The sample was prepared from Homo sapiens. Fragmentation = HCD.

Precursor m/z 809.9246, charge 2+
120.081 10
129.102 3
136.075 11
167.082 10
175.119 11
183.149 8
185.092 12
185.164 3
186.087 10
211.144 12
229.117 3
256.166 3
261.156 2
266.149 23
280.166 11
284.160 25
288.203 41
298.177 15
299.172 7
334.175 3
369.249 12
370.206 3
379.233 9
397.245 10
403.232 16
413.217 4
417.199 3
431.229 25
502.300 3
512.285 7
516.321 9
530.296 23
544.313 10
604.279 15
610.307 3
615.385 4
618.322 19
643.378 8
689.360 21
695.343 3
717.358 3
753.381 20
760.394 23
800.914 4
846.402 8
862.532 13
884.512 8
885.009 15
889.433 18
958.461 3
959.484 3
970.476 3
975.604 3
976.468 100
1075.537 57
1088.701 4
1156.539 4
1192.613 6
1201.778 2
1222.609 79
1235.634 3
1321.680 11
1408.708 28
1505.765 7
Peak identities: 175.119 y(1) | 288.203 y(2) | 403.232 y(3) | 618.322 y(5) | 689.360 y(6) | 760.394 y(7) | 889.433 y(8) | 976.468 y(9) | 1075.537 y(10) | 1222.609 y(11) | 1321.680 y(12) | 1408.708 y(13) | 1505.765 y(14) | 753.381 y(14)^2+ | 211.144 b(2) | 298.177 b(3) | 397.245 b(4) | 544.313 b(5) | 643.378 b(6) | 958.461 y(9)-H2O | 280.166 b(3)-H2O | 379.233 b(4)-H2O | 183.149 a(2) | 369.249 a(4) | 516.321 a(5) | 615.385 a(6) | 800.914 precursor-H2O^2+ | 167.082 internal PS-H2O | 185.092 internal PS | 229.117 internal DL | 266.149 internal PSV-H2O | 284.160 internal PSV | 334.175 internal SVF | 431.229 internal PSVF | 530.296 internal PSVFV | 120.081 Imm-F
Peptide matches: {"IPSVFVSEAASQDLR": "99%"}
Monoisotopic mass: 1617.8362 Da | Error: -1.0 ppm | Explained intensity: 82% | Backbone bonds with an ion: 13 of 14 | Stretches of unproven order: S11-Q12